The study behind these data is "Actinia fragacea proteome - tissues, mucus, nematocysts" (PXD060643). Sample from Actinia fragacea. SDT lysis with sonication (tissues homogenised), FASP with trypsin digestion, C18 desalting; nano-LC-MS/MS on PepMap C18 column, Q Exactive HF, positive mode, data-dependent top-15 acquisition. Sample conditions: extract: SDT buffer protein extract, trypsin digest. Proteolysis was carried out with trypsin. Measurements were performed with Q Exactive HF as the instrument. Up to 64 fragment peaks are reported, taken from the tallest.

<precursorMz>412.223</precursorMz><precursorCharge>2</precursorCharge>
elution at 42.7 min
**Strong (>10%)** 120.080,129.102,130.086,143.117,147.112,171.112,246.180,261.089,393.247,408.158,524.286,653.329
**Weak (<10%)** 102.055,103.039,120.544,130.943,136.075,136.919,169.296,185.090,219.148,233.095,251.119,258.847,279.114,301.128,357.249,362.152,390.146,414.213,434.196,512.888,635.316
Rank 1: GLEMFVK (0.99)
Modifications: none
Measured neutral mass: 822.431 Da
Termini: one end was not made by the enzyme
Peak assignments:
mz,ion
147.112,y1+
246.180,y2+
393.247,y3+
524.286,y4+
653.329,y5+
171.112,b2+
129.102,y1-H2O+
130.086,y1-NH3+
635.316,y5-H2O+
143.117,a2+
233.095,internal EM-CO
251.119,internal MF-CO
261.089,internal EM
279.114,internal MF
390.146,internal EMF-H2O
408.158,internal EMF
102.055,imm. E
120.080,imm. F